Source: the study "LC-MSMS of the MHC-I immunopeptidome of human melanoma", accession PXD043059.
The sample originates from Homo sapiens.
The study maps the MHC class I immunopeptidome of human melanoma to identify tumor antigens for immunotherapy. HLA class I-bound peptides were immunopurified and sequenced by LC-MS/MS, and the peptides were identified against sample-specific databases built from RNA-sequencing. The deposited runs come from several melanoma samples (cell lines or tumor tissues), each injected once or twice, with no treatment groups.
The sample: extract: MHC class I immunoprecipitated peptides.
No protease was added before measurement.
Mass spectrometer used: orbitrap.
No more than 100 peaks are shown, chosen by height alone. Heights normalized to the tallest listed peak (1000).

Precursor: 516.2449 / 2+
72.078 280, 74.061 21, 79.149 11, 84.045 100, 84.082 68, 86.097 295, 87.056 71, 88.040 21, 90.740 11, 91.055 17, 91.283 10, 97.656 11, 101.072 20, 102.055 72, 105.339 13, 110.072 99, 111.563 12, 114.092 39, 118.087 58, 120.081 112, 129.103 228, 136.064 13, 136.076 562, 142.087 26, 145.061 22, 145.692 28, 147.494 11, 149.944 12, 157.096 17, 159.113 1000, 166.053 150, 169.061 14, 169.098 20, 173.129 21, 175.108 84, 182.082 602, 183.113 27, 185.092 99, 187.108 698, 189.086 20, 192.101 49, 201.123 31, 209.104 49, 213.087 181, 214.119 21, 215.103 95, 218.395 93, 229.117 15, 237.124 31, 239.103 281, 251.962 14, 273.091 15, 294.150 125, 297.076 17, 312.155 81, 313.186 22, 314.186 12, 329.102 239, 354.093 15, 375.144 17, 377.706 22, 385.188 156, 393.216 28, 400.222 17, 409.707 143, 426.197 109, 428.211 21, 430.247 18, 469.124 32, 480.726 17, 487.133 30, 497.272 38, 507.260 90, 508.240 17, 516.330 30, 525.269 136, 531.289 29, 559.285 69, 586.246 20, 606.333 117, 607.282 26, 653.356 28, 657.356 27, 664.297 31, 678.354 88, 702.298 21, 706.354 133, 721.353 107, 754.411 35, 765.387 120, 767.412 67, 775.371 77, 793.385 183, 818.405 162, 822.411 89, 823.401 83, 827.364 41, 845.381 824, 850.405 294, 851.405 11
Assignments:
* 182.082 = y1+
* 239.103 = y2+
* 845.381 = y7+
* 187.108 = b2+
* 430.247 = b4+
* 559.285 = b5+
* 706.354 = b6+
* 793.385 = b7+
* 850.405 = b8+
* 827.364 = y7-H2O+
* 169.098 = b2-H2O+
* 775.371 = b7-H2O+
* 159.113 = a2+
* 531.289 = a5+
* 678.354 = a6+
* 765.387 = a7+
* 822.411 = a8+
* 145.061 = internal-SG
* 84.045 = E-H2O immonium
* 102.055 = E immonium
* 120.081 = F immonium
* 136.076 = Y immonium
* 851.405 = b8+ M+1
ID: SVSREFSGY
Confidence: very high, 99%
Competing matches: nothing close
Modified residues: none
Error: +3.2 ppm
Explained intensity: 55%
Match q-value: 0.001
From protein: Annexin A7 (ANXA7, P20073)
Species: Homo sapiens